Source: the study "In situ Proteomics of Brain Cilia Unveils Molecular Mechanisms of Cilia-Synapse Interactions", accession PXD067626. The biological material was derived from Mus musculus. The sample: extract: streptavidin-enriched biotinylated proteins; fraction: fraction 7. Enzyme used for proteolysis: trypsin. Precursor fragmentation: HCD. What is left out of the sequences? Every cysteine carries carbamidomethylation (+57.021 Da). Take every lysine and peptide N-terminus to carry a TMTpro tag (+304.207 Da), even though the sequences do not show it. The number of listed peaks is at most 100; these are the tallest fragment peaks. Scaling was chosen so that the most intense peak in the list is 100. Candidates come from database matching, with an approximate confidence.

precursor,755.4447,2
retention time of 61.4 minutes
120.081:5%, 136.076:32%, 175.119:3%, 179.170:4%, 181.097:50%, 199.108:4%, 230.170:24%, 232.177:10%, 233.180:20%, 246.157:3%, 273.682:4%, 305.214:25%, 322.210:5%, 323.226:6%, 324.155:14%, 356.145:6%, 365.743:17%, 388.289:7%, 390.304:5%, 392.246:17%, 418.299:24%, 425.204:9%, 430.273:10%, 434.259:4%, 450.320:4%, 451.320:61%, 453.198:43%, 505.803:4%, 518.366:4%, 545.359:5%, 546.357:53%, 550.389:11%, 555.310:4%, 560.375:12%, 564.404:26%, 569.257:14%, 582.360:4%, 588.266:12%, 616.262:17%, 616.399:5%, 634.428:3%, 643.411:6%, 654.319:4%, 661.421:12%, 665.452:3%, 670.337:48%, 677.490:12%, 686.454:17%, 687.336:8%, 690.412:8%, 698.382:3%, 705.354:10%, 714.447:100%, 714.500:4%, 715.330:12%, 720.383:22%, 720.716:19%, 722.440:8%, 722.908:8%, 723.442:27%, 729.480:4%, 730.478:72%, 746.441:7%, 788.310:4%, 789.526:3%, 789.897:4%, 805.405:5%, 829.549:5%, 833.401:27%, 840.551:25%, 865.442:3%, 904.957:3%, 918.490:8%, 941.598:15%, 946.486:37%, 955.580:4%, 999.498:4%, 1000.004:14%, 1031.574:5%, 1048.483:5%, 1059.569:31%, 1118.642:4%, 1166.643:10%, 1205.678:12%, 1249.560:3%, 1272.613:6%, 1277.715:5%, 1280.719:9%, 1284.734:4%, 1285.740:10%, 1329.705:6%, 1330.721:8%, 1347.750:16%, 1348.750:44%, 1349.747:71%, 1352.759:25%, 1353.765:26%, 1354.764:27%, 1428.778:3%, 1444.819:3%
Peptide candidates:
1) SYDYLLK [very strong, 99%]
Mods: only the fixed ones
Elemental formula: C59[13C]14H114N10[15N]4O19
Theoretical neutral mass: 1508.8736 Da
Error: +0.8 ppm
Backbone bonds with an ion: 6 of 6
Protein: Ras-related protein Rab-40C (Rab40c, Q8VHQ4)
Species: Mus musculus
Measured neutral mass: 1508.875 Da
Marked peaks:
ion	m/z
y(1)	451.320
y(2)	564.404
y(3)	677.490
y(4)	840.551
y(5)	955.580
y(6)	1118.642
b(1)	392.246
b(2)	555.310
b(3)	670.337
b(4)	833.401
b(5)	946.486
b(6)	1059.569
a(4)	805.405
a(5)	918.490
a(6)	1031.574
precursor-H2O++	746.441
Y immonium	136.076
cleaved tag	305.214